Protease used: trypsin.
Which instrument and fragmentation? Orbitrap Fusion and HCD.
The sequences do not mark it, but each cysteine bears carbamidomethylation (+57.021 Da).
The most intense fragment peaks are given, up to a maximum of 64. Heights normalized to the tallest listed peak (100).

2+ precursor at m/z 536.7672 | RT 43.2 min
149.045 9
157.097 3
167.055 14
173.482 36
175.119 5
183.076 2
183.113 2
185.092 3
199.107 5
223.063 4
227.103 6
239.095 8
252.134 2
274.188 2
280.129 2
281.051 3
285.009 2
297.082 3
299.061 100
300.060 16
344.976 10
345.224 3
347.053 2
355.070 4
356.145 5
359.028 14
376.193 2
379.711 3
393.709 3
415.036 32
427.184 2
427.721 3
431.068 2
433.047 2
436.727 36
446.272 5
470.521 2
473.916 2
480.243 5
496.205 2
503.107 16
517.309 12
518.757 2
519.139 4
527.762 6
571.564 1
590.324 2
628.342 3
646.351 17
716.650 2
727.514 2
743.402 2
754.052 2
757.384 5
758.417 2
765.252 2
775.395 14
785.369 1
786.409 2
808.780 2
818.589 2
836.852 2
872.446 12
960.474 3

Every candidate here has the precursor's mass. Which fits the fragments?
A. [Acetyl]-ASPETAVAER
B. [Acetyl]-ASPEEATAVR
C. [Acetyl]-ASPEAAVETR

Candidate B. Matched fragment ions of the b and y series: 7 for A, 11 for B and 7 for C.

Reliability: near certain
Peaks accounted for: {"175.119": "y1", "274.188": "y2", "345.224": "y3", "446.272": "y4", "517.309": "y5", "646.351": "y6", "775.395": "y7", "872.446": "y8", "436.727": "y8^2", "480.243": "y9^2", "427.184": "b4", "628.342": "y6-18", "757.384": "y7-18", "427.721": "y8-18^2", "183.076": "b2-18", "280.129": "b3-18", "527.762": "parent-18^2", "356.145": "PEE internal"}